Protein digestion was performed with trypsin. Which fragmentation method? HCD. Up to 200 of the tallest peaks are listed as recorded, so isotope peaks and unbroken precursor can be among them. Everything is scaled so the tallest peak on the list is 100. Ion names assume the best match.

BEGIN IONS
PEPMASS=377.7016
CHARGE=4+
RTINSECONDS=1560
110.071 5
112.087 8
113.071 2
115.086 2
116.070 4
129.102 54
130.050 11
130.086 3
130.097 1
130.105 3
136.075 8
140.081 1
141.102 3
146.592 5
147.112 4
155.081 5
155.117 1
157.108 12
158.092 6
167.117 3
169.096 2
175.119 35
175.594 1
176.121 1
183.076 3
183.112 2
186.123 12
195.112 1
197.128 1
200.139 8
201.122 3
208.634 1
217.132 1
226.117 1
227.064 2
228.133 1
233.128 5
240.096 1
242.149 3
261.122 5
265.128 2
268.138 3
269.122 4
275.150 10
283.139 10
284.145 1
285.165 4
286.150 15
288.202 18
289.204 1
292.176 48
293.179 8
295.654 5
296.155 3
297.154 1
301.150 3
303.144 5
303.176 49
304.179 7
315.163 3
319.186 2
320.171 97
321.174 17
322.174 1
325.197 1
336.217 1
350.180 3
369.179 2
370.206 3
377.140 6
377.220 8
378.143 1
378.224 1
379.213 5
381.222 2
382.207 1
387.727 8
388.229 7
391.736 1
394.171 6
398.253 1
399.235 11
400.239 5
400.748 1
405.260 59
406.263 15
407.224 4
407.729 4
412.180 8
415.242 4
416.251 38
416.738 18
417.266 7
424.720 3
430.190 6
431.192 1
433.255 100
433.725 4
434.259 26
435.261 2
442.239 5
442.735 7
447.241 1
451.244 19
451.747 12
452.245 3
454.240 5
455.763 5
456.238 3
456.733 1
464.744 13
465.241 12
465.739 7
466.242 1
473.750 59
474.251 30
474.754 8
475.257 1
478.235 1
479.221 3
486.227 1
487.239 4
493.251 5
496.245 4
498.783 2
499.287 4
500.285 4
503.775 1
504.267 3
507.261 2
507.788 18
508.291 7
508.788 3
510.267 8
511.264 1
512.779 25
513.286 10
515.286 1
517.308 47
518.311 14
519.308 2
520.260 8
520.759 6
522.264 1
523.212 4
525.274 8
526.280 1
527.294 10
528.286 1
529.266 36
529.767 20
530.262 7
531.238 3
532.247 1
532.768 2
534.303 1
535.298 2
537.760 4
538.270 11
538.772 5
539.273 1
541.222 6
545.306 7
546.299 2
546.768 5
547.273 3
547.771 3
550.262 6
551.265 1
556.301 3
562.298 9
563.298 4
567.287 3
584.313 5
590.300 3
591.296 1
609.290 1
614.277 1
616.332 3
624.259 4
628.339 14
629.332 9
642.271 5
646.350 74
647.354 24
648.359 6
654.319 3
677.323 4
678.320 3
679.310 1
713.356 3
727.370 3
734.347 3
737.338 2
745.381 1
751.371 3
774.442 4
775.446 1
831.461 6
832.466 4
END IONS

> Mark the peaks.
y1 (175.119), y2 (303.176), y3(2+) (208.634), y4 (517.308), y5 (646.350), y6 (774.442), y6(2+) (387.727), y7 (831.461), y8(2+) (473.750), y9(2+) (538.270), b2 (320.171), b3 (433.255), b3(2+) (217.132), b4 (562.298), b5 (677.323), b6 (734.347), b8(2+) (496.245), b9(2+) (546.768), y1-18 (157.108), y1-17 (158.092), y2-18 (285.165), y2-17 (286.150), y3-18 (398.253), y3-17 (399.235), y4-17 (500.285), y5-18 (628.339), y5-17(2+) (315.163), y8-18(2+) (464.744), y9-18(2+) (529.266), b2-17 (303.144), b3-18 (415.242), b8-18(2+) (487.239), b9-18(2+) (537.760), a2 (292.176), a3 (405.260), a4 (534.303), int(GK) (186.123), int(LQ) (242.149), int(N(deam)GK) (301.150), int(EN(deam)GK) (430.190), immonium R-17 (112.087), immonium Y (136.075), y1 iso1 (176.121), a2 iso1 (293.179), y2 iso1 (304.179), b2 iso1 (321.174), y6(2+) iso1 (388.229), y3-17 iso1 (400.239), a3 iso1 (406.263), int(EN(deam)GK) iso1 (431.192), b3 iso1 (434.259), b3 iso2 (435.261), y8-18(2+) iso1 (465.241), y8-18(2+) iso2 (465.739), y8-18(2+) iso3 (466.242), y8(2+) iso1 (474.251), y8(2+) iso2 (474.754), y8(2+) iso3 (475.257), y4 iso1 (518.311), y9-18(2+) iso1 (529.767), y9(2+) iso1 (538.772), y9(2+) iso2 (539.273), b9(2+) iso1 (547.273), b9(2+) iso2 (547.771), b4 iso1 (563.298), y5 iso1 (647.354), y5 iso2 (648.359), b5 iso1 (678.320), y6 iso1 (775.446), y7 iso1 (832.466)

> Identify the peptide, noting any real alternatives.
RYLEN(deam)GKETLQR
Est. probability: 99%

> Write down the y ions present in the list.
y1, y2, y3, y4, y5, y6, y7, y8 and y9.

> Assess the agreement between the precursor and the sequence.
The calculated m/z equals 377.7020; accordingly, the error equals -1.2 ppm.

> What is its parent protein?
HLA class I histocompatibility antigen, A alpha chain (HLA-A, P04439), residues 194 to 205 (other genes whose proteins hold it: 3).

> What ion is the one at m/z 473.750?
m/z 473.750 is assigned as y8(2+), that is, the last 8 residues (NGKETLQR), charge 2+.